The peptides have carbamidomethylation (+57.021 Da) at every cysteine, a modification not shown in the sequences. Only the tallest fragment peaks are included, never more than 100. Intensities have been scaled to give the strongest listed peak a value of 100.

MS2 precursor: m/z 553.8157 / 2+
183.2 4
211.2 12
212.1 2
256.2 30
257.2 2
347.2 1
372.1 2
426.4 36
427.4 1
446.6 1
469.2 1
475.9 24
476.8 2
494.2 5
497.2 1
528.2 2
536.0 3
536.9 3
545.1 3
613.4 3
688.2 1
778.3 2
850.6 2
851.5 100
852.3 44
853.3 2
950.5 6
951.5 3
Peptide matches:
1) GVVPFIFQ(deam)AK (favoured)
Neutral mass: 1105.617 Da
Assigned peaks:
ion	m/z
b3	256.2
y3	347.2
y7(2+)	426.4
y8(2+)	475.9
y4	494.2
b6	613.4
y7	851.5
y7+i	852.3
y8	950.5
y8+i	951.5

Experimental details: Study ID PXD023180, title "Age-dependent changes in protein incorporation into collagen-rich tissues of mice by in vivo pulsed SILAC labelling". The sample is from Mus musculus. Sample details: treatment: pulsed SILAC heavy lysine diet. The enzyme used for digestion was trypsin. Fragmented by CID. Expect fragment mass errors of up to 0.5 m/z.